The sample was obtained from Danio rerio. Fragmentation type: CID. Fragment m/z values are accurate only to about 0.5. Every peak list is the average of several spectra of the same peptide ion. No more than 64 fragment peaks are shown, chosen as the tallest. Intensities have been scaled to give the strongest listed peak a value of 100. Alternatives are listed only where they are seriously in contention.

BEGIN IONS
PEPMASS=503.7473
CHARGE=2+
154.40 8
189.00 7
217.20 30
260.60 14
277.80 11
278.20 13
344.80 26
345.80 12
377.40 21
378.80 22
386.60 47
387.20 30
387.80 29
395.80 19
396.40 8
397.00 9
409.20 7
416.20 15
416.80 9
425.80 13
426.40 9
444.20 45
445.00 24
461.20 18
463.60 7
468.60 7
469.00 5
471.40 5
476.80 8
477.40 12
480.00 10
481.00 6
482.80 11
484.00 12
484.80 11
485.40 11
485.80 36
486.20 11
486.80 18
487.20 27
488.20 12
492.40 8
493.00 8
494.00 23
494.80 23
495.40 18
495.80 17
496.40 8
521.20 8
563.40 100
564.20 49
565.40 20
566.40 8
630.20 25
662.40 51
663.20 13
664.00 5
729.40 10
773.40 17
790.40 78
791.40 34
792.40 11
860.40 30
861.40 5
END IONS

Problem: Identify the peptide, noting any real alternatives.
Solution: SEQVGEVMK (confidence 99%)

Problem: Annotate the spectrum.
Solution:
| m/z | ion |
|---|---|
| 278.20 | y2 |
| 377.40 | y3 |
| 563.40 | y5 |
| 662.40 | y6 |
| 790.40 | y7 |
| 395.80 | y7^2+ |
| 217.20 | b2 |
| 444.20 | b4 |
| 630.20 | b6 |
| 729.40 | b7 |
| 860.40 | b8 |
| 773.40 | y7-NH3 |
| 189.00 | a2 |
| 494.80 | p-H2O^2+ |
| 791.40 | y7 iso1 |
| 861.40 | b8 iso1 |

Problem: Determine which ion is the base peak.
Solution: That's y5 at m/z 563.40, in other words the last 5 residues (GEVMK), charge 1+.

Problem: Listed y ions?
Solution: y2, y3, y5, y6 and y7.